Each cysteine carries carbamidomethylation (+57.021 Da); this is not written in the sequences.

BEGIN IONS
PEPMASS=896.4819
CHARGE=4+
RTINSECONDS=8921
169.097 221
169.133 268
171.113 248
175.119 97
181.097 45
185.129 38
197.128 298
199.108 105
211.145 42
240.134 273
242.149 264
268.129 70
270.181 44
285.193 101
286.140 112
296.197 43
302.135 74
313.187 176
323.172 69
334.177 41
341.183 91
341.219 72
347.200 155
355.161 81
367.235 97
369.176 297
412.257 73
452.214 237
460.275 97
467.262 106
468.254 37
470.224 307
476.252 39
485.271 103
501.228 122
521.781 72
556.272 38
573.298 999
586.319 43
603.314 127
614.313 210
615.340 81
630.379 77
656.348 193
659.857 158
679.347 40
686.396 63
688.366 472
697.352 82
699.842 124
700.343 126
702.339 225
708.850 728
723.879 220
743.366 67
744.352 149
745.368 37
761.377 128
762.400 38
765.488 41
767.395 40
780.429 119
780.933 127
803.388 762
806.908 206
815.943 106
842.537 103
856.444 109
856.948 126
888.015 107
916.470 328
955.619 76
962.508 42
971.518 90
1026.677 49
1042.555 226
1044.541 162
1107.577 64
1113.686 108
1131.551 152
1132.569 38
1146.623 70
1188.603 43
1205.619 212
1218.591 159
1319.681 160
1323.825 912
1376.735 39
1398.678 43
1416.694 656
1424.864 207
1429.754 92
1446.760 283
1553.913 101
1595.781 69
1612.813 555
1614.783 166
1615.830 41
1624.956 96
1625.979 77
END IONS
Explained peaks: {"int VP-CO": 169.133, "b2": 171.113, "y1": 175.119, "int PT-H2O": 181.097, "int IA": 185.129, "int VP": 197.128, "int PT": 199.108, "int PI": 211.145, "int QL": 242.149, "b3-NH3": 268.129, "int GIV": 270.181, "int PTS": 286.140, "int VPV": 296.197, "int ETA": 302.135, "int GAIA": 313.187, "int YLG": 334.177, "int AGIV": 341.219, "y3": 347.200, "int GIVP": 367.235, "b4-NH3": 369.176, "b5-H2O": 467.262, "b5": 485.271, "int PTSSQ": 501.228, "y5-NH3": 556.272, "y5": 573.298, "a6": 586.319, "b6": 614.313, "y13-H2O++": 699.842, "y13-NH3++": 700.343, "y6": 702.339, "y13++": 708.850, "b7-H2O": 743.366, "b7-NH3": 744.352, "b7": 761.377, "y7": 803.388, "y15++": 806.908, "y16++": 856.444, "y16++ isotope": 856.948, "y8": 916.470, "b9": 971.518, "b10": 1042.555, "y10": 1131.551, "b11": 1205.619, "y11": 1218.591, "y13-H2O": 1398.678, "y13": 1416.694, "b14": 1446.760, "y15-NH3": 1595.781, "y15": 1612.813}
Candidate: LGNTVEFPIAYLGAIAAGIVPVPTSSQLTEPETAR
Probability correct: 99%
Modifications: none; Precursor mass error: +0.1 ppm; Cleavages seen: 19 of 34; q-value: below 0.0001; Organism: Ruegeria pomeroyi; Observed mass: 3581.898 Da; Residues the ladder does not order: L1-G2, N3-V5, P8-I9, L12-A14, I15-I19, P21-V22, P23-T24, S26-Q27, P31-E32, T33-A34

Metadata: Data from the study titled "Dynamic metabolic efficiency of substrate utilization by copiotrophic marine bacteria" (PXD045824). Species in the dataset: Alteromonas macleodii and Ruegeria pomeroyi DSS-3. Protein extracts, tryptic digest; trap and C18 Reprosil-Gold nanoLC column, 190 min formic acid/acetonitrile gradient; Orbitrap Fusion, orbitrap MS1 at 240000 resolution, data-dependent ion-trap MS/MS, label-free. Sample conditions: strain: DSS-3; material: cells; medium: acetate. The sample was digested using trypsin. The spectra were recorded on Orbitrap Fusion.